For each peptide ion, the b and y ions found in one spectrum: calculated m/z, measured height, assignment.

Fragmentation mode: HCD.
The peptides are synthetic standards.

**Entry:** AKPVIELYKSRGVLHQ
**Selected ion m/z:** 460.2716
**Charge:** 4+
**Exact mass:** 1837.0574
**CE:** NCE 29
"m/z","Relative","ion"
"147.076","4.37","y1"
"200.139","16.37","b2"
"277.158","0.31","y5^2"
"284.135","5.98","y2"
"363.205","0.84","y9^3"
"396.261","1.53","b4"
"397.219","1.89","y3"
"398.725","1.62","y7^2"
"400.900","2.27","y10^3"
"443.914","0.69","y11^3"
"462.772","4.54","y8^2"
"481.609","3.94","y12^3"
"509.345","0.59","b5"
"514.631","3.74","y13^3"
"544.304","10.64","y9^2"
"546.982","100.00","y14^3"
"553.309","0.91","y5"
"564.670","0.63","b15^3"
"589.681","1.00","y15^3"
"600.846","12.14","y10^2"
"638.387","1.08","b6"
"665.367","19.58","y11^2"
"709.410","0.49","y6"
"721.909","57.28","y12^2"
"771.444","13.57","y13^2"
"796.442","2.03","y7"
"924.537","1.79","y8"
"1087.601","1.04","y9"
"1200.685","0.55","y10"

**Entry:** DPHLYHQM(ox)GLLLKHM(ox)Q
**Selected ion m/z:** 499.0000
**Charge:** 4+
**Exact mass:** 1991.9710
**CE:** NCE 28
"m/z","Relative","ion"
"147.076","39.11","y1"
"213.087","17.48","b2"
"280.136","3.45","y4^2"
"294.112","31.49","y2"
"336.679","11.97","y5^2"
"346.820","2.55","b8^3"
"350.146","14.61","b3"
"382.180","10.80","b6^2"
"393.221","7.71","y6^2"
"410.883","12.51","y10^3"
"431.171","21.70","y3"
"456.569","12.16","y11^3"
"463.230","16.22","b4"
"478.273","13.57","y8^2"
"510.923","31.20","y12^3"
"521.610","3.12","b13^3"
"548.237","28.22","b9^2"
"548.618","67.77","y13^3"
"551.791","17.42","y9^2"
"559.266","37.82","y4"
"567.296","18.26","b14^3"
"594.304","100.00","y14^3"
"604.779","26.05","b10^2"
"615.820","18.66","y10^2"
"616.308","24.79","b15^3"
"626.293","6.25","b5"
"626.655","3.45","y15^3"
"661.322","12.87","b11^2"
"672.350","24.33","y5"
"684.350","6.38","y11^2"
"763.352","4.55","b6"
"765.881","5.37","y12^2"
"785.434","8.87","y6"
"822.423","2.86","y13^2"
"955.539","1.99","y8"

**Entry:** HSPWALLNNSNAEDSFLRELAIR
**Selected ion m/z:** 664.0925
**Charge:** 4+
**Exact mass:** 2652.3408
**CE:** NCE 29
"m/z","Relative","ion"
"175.119","12.84","y1"
"225.098","27.12","b2"
"290.137","2.06","b5^2"
"346.679","10.06","b6^2"
"359.240","2.01","y3"
"379.238","1.75","y6^2"
"403.221","7.34","b7^2"
"472.324","4.38","y4"
"508.230","6.93","b4"
"509.314","1.55","y8^2"
"517.264","7.66","b9^2"
"552.830","33.20","y9^2"
"560.780","6.46","b10^2"
"579.267","76.27","b5"
"610.343","22.83","y10^2"
"653.320","3.40","b12^2"
"654.673","2.41","y17^3"
"674.865","35.50","y11^2"
"692.352","100.00","b6"
"710.383","52.83","y12^2"
"767.405","75.49","y13^2"
"805.436","27.22","b7"
"810.424","1.69","y21^3"
"810.921","71.97","y14^2"
"867.942","53.96","y15^2"
"919.478","13.48","b8"
"924.964","79.10","y16^2"
"981.506","16.63","y17^2"
"1033.521","3.46","b9"

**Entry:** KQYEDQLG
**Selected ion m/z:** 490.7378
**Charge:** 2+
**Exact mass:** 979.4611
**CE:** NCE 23
"m/z","Relative","ion"
"189.123","20.24","y2"
"257.161","2.36","b2"
"275.137","0.71","b4^2"
"317.182","0.47","y3"
"332.650","4.11","b5^2"
"396.680","9.47","b6^2"
"420.224","4.84","b3"
"432.209","0.83","y4"
"453.222","2.32","b7^2"
"549.267","8.58","b4"
"664.294","15.50","b5"
"792.352","100.00","b6"
"905.436","0.55","b7"

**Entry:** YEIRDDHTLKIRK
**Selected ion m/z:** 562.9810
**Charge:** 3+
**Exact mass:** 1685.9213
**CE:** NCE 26
"m/z","Relative","ion"
"147.113","0.40","y1"
"293.113","0.25","b2"
"329.242","0.16","y5^2"
"379.766","1.13","y6^2"
"416.298","0.73","y3"
"448.295","2.84","y7^2"
"465.209","1.29","b7^2"
"505.809","1.59","y8^2"
"515.733","1.65","b8^2"
"544.393","1.35","y4"
"563.322","100.00","y9^2"
"572.275","0.53","b9^2"
"636.323","0.32","b10^2"
"657.477","1.24","y5"
"677.325","1.28","b5"
"697.915","0.44","y11^2"
"758.525","0.64","y6"
"762.436","0.26","y12^2"
"770.915","0.20","b12^2"
"792.352","1.76","b6"
"929.411","0.47","b7"

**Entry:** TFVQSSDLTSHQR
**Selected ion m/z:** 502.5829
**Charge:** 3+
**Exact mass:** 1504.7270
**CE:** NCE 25
"m/z","Relative","ion"
"175.119","1.09","y1"
"220.622","0.21","y3^2"
"249.123","30.27","b2"
"264.138","0.33","y4^2"
"303.178","2.62","y2"
"314.662","1.06","y5^2"
"348.192","4.53","b3"
"371.204","3.11","y6^2"
"428.717","1.52","y7^2"
"440.236","2.56","y3"
"472.233","5.01","y8^2"
"476.250","0.91","b4"
"515.749","30.91","y9^2"
"527.268","5.79","y4"
"563.282","0.34","b5"
"579.779","37.92","y10^2"
"628.316","7.42","y5"
"629.313","100.00","y11^2"
"702.847","6.44","y12^2"
"741.400","3.12","y6"
"765.341","0.68","b7"
"856.427","2.37","y7"
"943.459","4.11","y8"
"1030.491","13.65","y9"
"1158.550","0.58","y10"

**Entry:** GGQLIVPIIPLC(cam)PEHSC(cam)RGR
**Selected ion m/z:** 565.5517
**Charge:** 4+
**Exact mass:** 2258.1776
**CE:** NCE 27
"m/z","Relative","ion"
"115.050","2.08","b2"
"130.085","0.36","y3^3"
"175.119","0.58","y1"
"243.109","12.34","b3"
"356.193","8.18","b4"
"386.685","0.54","y6^2"
"386.835","0.57","y9^3"
"456.880","23.46","y11^3"
"469.277","6.12","b5"
"494.575","2.65","y12^3"
"499.733","4.17","y8^2"
"564.620","29.81","y14^3"
"568.345","8.09","b6"
"579.748","6.40","y9^2"
"597.643","6.67","y15^3"
"636.290","4.16","y10^2"
"665.398","2.86","b7"
"684.817","100.00","y11^2"
"741.359","15.94","y12^2"
"778.482","9.46","b8"
"797.901","4.84","y13^2"
"846.427","17.21","y14^2"
"891.566","1.84","b9"
"895.961","1.69","y15^2"

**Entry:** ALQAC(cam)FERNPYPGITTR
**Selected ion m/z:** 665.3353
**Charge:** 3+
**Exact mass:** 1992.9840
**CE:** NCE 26
"m/z","Relative","ion"
"175.119","1.48","y1"
"185.128","10.44","b2"
"276.167","0.23","y2"
"313.187","9.80","b3"
"322.690","15.21","y6^2"
"377.214","1.42","y3"
"384.224","3.74","b4"
"404.222","0.26","y7^2"
"452.748","1.93","y8^2"
"488.737","2.64","b8^2"
"490.298","0.97","y4"
"509.769","0.12","y9^2"
"544.255","1.15","b5"
"545.759","14.10","b9^2"
"547.320","4.72","y5"
"587.820","4.10","y10^2"
"594.285","6.70","b10^2"
"644.373","100.00","y6"
"652.341","4.27","y11^2"
"675.817","2.60","b11^2"
"691.323","0.46","b6"
"724.343","0.15","b12^2"
"725.875","7.83","y12^2"
"805.891","19.01","y13^2"
"807.436","2.35","y7"
"820.366","0.53","b7"
"841.409","37.77","y14^2"
"904.489","3.59","y8"
"905.439","26.29","y15^2"
"961.981","0.44","y16^2"
"976.467","1.33","b8"
"1018.532","1.17","y9"
"1090.510","11.69","b9"
"1350.626","2.63","b11"

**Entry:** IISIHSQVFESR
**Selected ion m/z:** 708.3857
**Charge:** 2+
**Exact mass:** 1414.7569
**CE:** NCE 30
"m/z","Relative","ion"
"175.119","18.93","y1"
"227.175","26.39","b2"
"262.151","27.59","y2"
"314.207","31.59","b3"
"391.194","4.75","y3"
"495.244","77.29","y8^2"
"538.262","15.43","y4"
"551.786","22.51","y9^2"
"564.350","11.22","b5"
"595.302","88.67","y10^2"
"637.330","13.54","y5"
"651.382","4.46","b6"
"651.844","29.59","y11^2"
"765.389","22.20","y6"
"852.421","100.00","y7"
"989.480","88.43","y8"
"1102.564","10.00","y9"
"1189.596","58.15","y10"